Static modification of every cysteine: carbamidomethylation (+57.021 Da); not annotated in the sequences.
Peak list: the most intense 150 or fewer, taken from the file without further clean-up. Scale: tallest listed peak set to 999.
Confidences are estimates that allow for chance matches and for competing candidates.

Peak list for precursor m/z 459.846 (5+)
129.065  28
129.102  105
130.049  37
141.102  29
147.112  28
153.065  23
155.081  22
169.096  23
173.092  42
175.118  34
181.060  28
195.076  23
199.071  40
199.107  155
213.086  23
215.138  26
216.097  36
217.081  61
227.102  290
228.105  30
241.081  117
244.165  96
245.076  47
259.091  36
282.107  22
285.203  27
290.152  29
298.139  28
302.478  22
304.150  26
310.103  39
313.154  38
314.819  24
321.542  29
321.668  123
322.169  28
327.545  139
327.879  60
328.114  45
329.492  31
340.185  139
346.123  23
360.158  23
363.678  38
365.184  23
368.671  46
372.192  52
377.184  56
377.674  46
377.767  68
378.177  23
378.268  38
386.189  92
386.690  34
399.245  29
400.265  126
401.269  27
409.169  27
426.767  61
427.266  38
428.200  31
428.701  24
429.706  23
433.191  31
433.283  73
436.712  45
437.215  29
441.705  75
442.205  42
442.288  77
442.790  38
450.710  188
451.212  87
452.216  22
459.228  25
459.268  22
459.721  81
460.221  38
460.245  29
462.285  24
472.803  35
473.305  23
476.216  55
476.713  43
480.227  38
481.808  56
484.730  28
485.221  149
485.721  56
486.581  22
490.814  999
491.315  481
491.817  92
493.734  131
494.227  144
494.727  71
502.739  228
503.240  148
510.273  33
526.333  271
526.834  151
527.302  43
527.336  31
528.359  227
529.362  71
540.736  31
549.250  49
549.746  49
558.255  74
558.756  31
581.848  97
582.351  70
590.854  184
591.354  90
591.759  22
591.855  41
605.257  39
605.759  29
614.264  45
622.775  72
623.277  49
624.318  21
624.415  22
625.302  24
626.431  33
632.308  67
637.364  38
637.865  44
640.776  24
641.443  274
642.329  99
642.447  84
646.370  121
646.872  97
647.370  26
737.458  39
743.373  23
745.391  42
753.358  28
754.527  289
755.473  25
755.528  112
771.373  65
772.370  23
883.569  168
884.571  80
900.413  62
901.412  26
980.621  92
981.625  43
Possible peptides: {"RKNQDEESQEAPELLKRPK": "high"}
Chemical formula: C96H163N31O34 | Intensity explained: 78% | Protein: ATP-binding cassette sub-family F member 1 (ABCF1, Q8NE71)
Fragment assignments:
490.814: y8^2
491.315: y8^2 isotope
227.102: internal PE
754.527: y6
641.443: y5
526.333: y9^2
528.359: y4
450.710: b7^2
590.854: y10^2
883.569: y7
199.107: internal PE-28
526.834: y9^2 isotope
485.221: b8-18^2
494.227: b8^2
327.545: y8^3
340.185: internal PEL
400.265: y3
321.668: b5^2
646.370: y11-17^2
241.081: internal EE-18
755.528: y6 isotope
129.102: y1-18
642.329: b5
581.848: y10-18^2
646.872: y11-17^2 isotope
244.165: y2
386.189: b6^2
980.621: y8
491.817: y8^2 2nd isotope
591.354: y10^2 isotope
451.212: b7^2 isotope
642.447: y5 isotope
884.571: y7 isotope
442.288: y7^2
441.705: b7-18^2
558.255: b9^2
433.283: y7-18^2
622.775: b10^2
529.362: y4 isotope
494.727: b8^2 isotope
582.351: y10-18^2 isotope
377.767: y6^2
771.373: b6
900.413: b7
217.081: internal ES
327.879: y8^3 isotope
481.808: y8-18^2
377.184: b6-18^2
485.721: b8-18^2 isotope
549.250: b9-18^2
549.746: b9-17^2
623.277: b10^2 isotope
245.076: internal DE
377.674: b6-17^2
328.114: internal EES-18
614.264: b10-17^2
527.302: b4
981.625: y8 isotope
442.205: b7-18^2 isotope
591.855: y10^2 2nd isotope
199.071: internal ES-18
737.458: internal PELLKR
442.790: y7^2 isotope
313.154: b5-17^2
378.268: y6^2 isotope
259.091: internal EE
216.097: internal SQ
386.690: b6^2 isotope
510.273: b4-17
527.336: y9^2 2nd isotope
558.756: b9^2 isotope
228.105: internal PE isotope
141.102: internal AP-28
399.245: b3
147.112: y1
298.139: internal EAP
753.358: b6-18
322.169: b5^2 isotope
401.269: y3 isotope
285.203: b2
647.370: y11-17^2 2nd isotope
901.412: b7 isotope
625.302: b5-17
169.096: internal AP
772.370: b6 isotope
378.177: b6-17^2 isotope
743.373: a6
346.123: internal EES
624.415: y5-17
624.318: b5-18

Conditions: Taxonomy: Homo sapiens. The enzyme used for digestion was trypsin. These are HCD spectra.